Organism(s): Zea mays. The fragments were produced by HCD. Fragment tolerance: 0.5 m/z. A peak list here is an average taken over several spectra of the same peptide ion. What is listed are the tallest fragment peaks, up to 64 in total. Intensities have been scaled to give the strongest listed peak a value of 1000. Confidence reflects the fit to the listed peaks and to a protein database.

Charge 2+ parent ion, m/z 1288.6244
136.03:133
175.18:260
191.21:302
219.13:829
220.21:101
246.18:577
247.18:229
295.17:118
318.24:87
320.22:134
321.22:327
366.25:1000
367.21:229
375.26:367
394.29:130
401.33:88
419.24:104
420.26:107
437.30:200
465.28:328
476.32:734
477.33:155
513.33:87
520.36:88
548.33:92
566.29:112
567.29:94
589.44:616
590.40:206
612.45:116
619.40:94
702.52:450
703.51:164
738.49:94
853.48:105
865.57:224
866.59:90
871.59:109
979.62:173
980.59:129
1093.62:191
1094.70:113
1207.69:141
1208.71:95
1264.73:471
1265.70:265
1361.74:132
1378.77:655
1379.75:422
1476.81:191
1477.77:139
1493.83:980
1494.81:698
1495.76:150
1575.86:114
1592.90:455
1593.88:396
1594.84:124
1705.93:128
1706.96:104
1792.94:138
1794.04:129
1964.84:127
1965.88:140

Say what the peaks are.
{"y1": 175.18, "y2": 246.18, "y3": 375.26, "y4": 476.32, "y5": 589.44, "y6": 702.52, "y7": 865.57, "y8": 979.62, "y9": 1093.62, "y10": 1207.69, "y11": 1264.73, "y12": 1378.77, "y13": 1493.83, "y14": 1592.90, "y15": 1705.93, "y16": 1792.94, "b2": 219.13, "b3": 366.25, "b4": 465.28, "b5": 612.45, "b8": 871.59, "y12-NH3": 1361.74, "y13-NH3": 1476.81, "y13-H2O++": 738.49, "y14-NH3": 1575.86, "b8-H2O": 853.48, "a2": 191.21, "a4": 437.30, "Y immonium": 136.03, "b3 iso1": 367.21, "y4 iso1": 477.33, "y5 iso1": 590.40, "y6 iso1": 703.51, "y7 iso1": 866.59, "y8 iso1": 980.59, "y9 iso1": 1094.70, "y10 iso1": 1208.71, "y11 iso1": 1265.70, "y12 iso1": 1379.75, "y13-NH3 iso1": 1477.77, "y13 iso1": 1494.81, "y14 iso1": 1593.88, "y15 iso1": 1706.96, "y16 iso1": 1794.04}

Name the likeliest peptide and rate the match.
1. AFFVFGDSLVDNGNNNYLLTEAR (99%)

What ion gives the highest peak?
m/z 366.25 is due to b3, that is, the first 3 residues (AFF), charge 1+.